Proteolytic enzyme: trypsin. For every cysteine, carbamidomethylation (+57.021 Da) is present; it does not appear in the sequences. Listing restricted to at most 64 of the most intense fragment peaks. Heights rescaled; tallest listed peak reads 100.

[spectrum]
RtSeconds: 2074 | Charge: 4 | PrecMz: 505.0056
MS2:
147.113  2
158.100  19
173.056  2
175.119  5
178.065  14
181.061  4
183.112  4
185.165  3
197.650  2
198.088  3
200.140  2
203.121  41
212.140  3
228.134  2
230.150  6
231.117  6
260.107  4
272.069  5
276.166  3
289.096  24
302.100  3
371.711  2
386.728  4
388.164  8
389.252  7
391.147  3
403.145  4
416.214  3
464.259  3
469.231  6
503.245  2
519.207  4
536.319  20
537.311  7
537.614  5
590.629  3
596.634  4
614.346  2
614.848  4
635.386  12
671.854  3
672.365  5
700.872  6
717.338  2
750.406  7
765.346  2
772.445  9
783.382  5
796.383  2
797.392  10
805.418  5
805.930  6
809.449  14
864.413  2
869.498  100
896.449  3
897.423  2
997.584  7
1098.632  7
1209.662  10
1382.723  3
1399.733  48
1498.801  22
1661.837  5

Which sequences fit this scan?
MVCQVGDETKPHVFLTR, 99%

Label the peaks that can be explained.
173.056 (internal GD) | 175.119 (y1) | 200.140 (internal QV-CO) | 203.121 (a2) | 212.140 (internal TK-H2O) | 228.134 (internal QV) | 230.150 (internal TK) | 231.117 (b2) | 260.107 (internal VC) | 276.166 (y2) | 289.096 (internal CQ) | 302.100 (internal GDE) | 386.728 (y6++) | 388.164 (internal VCQ) | 389.252 (y3) | 391.147 (b3) | 403.145 (internal GDET) | 464.259 (internal TKPH) | 519.207 (b4) | 536.319 (y4) | 614.346 (y10++) | 635.386 (y5) | 671.854 (y11++) | 772.445 (y6) | 805.418 (y14-NH3++) | 869.498 (y7) | 1098.632 (y9) | 1209.662 (y10-H2O) | 1399.733 (y12) | 1498.801 (y13)

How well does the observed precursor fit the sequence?
The calculated value is m/z 505.0053, and the resulting error is +0.6 ppm.

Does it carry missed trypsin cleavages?
No missed sites.

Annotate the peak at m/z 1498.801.
The signal at m/z 1498.801 is annotated y13: the last 13 residues (VGDETKPHVFLTR), charge 1+.